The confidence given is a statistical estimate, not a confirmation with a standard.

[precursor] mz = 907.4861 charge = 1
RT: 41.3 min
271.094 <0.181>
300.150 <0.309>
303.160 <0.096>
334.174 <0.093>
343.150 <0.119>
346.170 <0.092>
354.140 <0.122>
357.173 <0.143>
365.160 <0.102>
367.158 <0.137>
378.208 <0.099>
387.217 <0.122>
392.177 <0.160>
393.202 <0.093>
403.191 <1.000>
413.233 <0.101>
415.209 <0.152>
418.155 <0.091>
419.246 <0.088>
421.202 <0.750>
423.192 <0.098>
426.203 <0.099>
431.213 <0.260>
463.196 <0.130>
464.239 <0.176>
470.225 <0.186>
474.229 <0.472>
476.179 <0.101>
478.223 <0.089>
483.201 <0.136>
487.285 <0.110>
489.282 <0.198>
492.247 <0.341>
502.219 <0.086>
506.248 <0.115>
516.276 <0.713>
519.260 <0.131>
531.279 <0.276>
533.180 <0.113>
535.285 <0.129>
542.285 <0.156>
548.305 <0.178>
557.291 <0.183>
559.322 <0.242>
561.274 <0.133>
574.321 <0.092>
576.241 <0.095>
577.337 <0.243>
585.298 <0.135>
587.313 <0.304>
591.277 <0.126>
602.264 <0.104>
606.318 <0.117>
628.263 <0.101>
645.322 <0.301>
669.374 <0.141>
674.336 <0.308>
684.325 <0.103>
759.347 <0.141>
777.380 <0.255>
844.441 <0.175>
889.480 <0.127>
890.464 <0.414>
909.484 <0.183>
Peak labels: 303.160 y3, 487.285 y5, 574.321 y6, 334.174 b3, 421.202 b4, 357.173 y4-17, 557.291 y6-17, 669.374 y7-18, 403.191 b4-18, 516.276 b5-18, 587.313 b6-18, 759.347 b8-17, 889.480 precursor-18, 890.464 precursor-17
Assignment: GYISIANGL (0.90)
Mods: none
Formula: C41H66N10O13
Theoretical neutral mass: 906.4811 Da
Precursor mass error: -2.5 ppm
Bonds covered: 3 of 8
Source protein: Cleavage stimulation factor subunit 1 (CSTF1, Q05048)
Residues: 26-34
Measured neutral mass: 906.479 Da
Order not shown by the fragments: G1-I3, I5-A6, N7-L9

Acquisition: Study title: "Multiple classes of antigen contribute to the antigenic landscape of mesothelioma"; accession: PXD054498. Biological source: Homo sapiens. Conditions of this sample: material: pleural effusion cells; clinical group: epithelioid malignant pleural mesothelioma; extract: HLA class I peptides (W6/32 immunoprecipitation). Note that the peptides were measured with no protease digestion. Mass spectrometer: Bruker Daltonics timsTOF series.